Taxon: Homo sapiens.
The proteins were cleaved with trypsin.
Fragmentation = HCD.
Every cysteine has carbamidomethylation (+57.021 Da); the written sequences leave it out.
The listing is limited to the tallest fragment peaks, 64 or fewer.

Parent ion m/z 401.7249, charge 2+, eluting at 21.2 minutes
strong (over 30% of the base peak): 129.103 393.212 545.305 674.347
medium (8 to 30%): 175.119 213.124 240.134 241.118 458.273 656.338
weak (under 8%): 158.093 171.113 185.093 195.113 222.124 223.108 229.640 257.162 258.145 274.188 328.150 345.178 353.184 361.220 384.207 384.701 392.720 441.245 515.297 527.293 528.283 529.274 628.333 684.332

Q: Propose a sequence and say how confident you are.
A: KESPSVR
Reliability: firm

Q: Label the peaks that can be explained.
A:
y1-17 158.093
y1 175.119
int(SP) 185.093
y4^2+ 229.640
b2-18 240.134
b2-17 241.118
y2-17 257.162
b2 258.145
y2 274.188
b3-17 328.150
b3 345.178
y3 361.220
prec-18^2+ 392.720
prec-17^2+ 393.212
y4-17 441.245
y4 458.273
y5-18 527.293
y5-17 528.283
y5 545.305
b6 628.333
y6-18 656.338
y6 674.347